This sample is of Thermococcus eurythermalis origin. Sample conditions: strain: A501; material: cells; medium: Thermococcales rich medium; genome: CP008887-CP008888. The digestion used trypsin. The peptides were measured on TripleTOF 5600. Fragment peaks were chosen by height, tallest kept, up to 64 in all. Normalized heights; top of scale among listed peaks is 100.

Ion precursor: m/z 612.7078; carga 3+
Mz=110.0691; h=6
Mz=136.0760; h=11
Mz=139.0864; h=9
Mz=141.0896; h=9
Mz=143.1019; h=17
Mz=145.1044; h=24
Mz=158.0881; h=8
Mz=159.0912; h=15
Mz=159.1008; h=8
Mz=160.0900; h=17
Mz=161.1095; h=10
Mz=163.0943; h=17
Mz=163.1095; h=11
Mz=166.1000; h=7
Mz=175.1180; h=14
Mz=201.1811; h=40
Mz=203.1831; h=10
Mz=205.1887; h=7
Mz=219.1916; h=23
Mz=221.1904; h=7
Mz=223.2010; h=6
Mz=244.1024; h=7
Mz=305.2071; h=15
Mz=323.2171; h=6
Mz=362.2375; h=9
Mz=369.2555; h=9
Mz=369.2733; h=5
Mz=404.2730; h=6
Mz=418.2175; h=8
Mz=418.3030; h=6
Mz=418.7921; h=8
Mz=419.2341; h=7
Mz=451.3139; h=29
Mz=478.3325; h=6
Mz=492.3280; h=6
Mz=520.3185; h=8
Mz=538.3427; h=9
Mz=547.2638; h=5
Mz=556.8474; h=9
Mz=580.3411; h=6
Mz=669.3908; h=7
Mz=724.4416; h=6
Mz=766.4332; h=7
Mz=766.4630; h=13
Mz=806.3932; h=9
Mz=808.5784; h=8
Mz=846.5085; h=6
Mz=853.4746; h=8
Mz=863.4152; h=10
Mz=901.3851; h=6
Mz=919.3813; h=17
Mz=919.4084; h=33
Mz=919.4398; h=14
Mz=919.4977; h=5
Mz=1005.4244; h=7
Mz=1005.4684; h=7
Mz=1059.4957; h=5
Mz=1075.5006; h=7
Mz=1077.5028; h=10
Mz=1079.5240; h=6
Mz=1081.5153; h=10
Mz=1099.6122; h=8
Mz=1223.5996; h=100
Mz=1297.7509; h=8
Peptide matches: {"[iTRAQ8plex]-K[iTRAQ8plex]VFEWSK[iTRAQ8plex]": "confident"}
Modified residues: an iTRAQ 8-plex tag on the N-terminus, an iTRAQ 8-plex tag on K1 and an iTRAQ 8-plex tag on K7
Elemental formula: C66[13C]21H138N19[15N]3O20
Monoisotopic mass: 1835.1073 Da
Mass error: -3.1 ppm
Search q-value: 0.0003
Peaks accounted for:
y1: 451.3139
y2: 538.3427
y3: 724.4416
y4: 853.4746
y6: 1099.6122
b1^2: 369.2555
b2^2: 418.7921
b3^2: 492.3280
b4^2: 556.8474
a2: 808.5784
W immonium: 159.0912